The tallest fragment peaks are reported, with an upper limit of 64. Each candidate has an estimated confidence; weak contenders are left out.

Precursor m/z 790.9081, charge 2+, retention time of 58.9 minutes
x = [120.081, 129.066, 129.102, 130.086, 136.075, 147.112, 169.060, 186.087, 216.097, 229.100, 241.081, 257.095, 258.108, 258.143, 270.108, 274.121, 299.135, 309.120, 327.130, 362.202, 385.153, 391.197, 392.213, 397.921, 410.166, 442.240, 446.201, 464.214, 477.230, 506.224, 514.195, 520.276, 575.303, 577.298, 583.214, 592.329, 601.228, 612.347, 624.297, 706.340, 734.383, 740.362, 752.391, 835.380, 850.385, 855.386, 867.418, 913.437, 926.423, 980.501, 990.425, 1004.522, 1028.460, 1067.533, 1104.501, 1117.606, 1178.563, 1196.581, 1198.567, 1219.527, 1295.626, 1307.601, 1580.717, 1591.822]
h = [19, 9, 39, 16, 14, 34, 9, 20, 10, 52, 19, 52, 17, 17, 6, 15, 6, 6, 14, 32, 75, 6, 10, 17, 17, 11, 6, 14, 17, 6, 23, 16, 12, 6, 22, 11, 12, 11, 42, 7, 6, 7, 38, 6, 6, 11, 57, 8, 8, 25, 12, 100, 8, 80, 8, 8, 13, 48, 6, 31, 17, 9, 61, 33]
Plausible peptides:
#1 TGSAFIPDSLSIGSTK | 90%
Modifications: none
Formula: C69H113N17O25
Backbone bonds with an ion: 5 of 15
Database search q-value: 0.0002
Observed mass: 1579.802 Da
Order not fixed by the main ion series: T1-F5, P7-L10, S11-I12, G13-T15
Peak identities:
147.11  y1
392.21  y4
592.33  y6
1004.52  y10
1117.61  y11
464.21  b5
577.30  b6
129.10  y1-H2O
130.09  y1-NH3
575.30  y6-NH3
299.14  b4-H2O
446.20  b5-H2O
120.08  imm F

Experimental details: The sample was sourced from Schistosoma mansoni. Digested with trypsin. The instrument was Q Exactive HF.